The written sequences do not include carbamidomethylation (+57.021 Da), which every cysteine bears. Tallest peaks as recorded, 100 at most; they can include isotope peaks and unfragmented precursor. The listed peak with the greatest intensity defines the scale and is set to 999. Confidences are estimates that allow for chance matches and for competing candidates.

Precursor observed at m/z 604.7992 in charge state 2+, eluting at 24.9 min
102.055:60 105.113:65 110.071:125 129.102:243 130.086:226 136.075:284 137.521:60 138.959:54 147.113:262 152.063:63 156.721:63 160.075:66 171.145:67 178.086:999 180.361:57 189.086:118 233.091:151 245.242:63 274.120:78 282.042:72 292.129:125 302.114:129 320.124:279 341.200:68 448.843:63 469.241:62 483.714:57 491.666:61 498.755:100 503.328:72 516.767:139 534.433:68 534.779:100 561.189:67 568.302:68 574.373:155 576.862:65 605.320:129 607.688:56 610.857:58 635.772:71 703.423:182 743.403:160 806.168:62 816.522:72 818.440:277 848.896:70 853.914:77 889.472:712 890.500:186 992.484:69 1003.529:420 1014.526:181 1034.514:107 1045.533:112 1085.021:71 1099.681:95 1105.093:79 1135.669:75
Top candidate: [+42.0106]-YNADEARSLK (confident, 99%)
Mods: acetylation on the N-terminus | Theoretical neutral mass: 1207.5833 Da | Cleavages seen: 7 of 9 | Measured neutral mass: 1207.584 Da | Order not fixed by the main ion series: R7-L9
Ion assignments:
102.055 → Imm-E
129.102 → y1-H2O
130.086 → y1-NH3
136.075 → Imm-Y
147.113 → y1
178.086 → a1
292.129 → a2
302.114 → b2-H2O
320.124 → b2
503.328 → y4
574.373 → y5
703.423 → y6
818.440 → y7
889.472 → y8
1003.529 → y9

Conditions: The sample was prepared from Homo sapiens. The proteins underwent trypsin digestion. Ions fragmented via HCD.